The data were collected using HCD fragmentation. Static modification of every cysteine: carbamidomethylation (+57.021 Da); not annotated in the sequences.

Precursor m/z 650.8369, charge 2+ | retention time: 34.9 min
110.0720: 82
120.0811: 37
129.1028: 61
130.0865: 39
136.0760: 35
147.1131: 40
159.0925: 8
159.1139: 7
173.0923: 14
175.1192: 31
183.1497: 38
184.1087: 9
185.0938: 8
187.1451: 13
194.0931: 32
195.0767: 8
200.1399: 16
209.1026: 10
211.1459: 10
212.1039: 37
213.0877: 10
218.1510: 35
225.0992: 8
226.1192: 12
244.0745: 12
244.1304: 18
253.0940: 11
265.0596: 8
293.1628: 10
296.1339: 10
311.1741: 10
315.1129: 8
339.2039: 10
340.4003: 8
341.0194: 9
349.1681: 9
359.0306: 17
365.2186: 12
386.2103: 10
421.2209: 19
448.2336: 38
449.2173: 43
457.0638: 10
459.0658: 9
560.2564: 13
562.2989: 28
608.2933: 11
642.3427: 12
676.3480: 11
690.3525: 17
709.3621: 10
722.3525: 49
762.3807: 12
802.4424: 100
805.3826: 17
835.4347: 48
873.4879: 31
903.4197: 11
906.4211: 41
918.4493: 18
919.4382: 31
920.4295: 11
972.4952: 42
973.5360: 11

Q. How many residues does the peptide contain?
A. Number of residues: 11.

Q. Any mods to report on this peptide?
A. The answer is no.

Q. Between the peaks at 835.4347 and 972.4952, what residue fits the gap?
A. The residue matching the gap of 137.0605 is histidine (H), residue mass 137.0589.

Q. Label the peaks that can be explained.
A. 147.1131 [y1], 218.1510 [y2], 365.2186 [y3], 722.3525 [y6], 835.4347 [y7], 972.4952 [y8], 129.1028 [y1-H2O], 130.0865 [y1-NH3], 200.1399 [y2-H2O], 212.1039 [b2-H2O], 213.0877 [b2-NH3], 311.1741 [b3-H2O], 448.2336 [b4-H2O], 449.2173 [b4-NH3], 562.2989 [b5-NH3], 676.3480 [b6-NH3], 805.3826 [b7-NH3], 918.4493 [b8-H2O], 919.4382 [b8-NH3], 110.0720 [Imm-H], 120.0811 [Imm-F]

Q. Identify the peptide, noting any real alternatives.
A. QTVHINENFAK
ID confidence: almost certain
Lower-ranked matches: none found

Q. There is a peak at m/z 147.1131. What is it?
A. That peak, m/z 147.1131, is y1: the last residue (K), charge 1+.

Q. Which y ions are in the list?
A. y1, y2, y3, y6, y7 and y8.

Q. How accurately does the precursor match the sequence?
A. The error is +1.6 ppm, given a calculated m/z of 650.8359.